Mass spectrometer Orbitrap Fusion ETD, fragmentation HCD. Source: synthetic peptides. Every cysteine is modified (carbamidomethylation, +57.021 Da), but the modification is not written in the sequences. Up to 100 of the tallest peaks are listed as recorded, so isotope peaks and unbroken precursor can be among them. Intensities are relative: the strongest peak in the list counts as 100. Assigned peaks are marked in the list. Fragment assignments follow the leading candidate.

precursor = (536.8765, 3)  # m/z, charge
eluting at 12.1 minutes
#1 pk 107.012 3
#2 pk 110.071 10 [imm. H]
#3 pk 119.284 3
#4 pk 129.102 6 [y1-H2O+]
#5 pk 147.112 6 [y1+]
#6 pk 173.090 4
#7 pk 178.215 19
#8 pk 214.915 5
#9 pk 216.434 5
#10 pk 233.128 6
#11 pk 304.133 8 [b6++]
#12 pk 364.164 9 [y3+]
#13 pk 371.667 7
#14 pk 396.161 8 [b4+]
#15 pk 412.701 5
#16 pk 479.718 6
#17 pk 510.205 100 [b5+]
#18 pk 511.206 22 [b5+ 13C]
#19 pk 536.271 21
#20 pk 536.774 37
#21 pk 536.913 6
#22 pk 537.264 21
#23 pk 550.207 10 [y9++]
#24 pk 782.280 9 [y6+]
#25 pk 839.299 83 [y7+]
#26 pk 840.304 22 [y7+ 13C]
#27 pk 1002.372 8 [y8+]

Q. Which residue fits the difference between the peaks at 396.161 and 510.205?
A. The spacing of 114.044 matches asparagine (N), whose residue mass is 114.043.

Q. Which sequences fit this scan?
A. {"HSGNNPYGCEECGK": "99%"}

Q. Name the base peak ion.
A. The peak at m/z 510.205 is assigned to b5+, which represents the first 5 residues (HSGNN), charge 1+.

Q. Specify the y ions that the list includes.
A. y1, y3, y6, y7, y8 and y9.

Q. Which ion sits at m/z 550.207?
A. The identity of the m/z 550.207 peak is y9++: the last 9 residues (PYGCEECGK), charge 2+.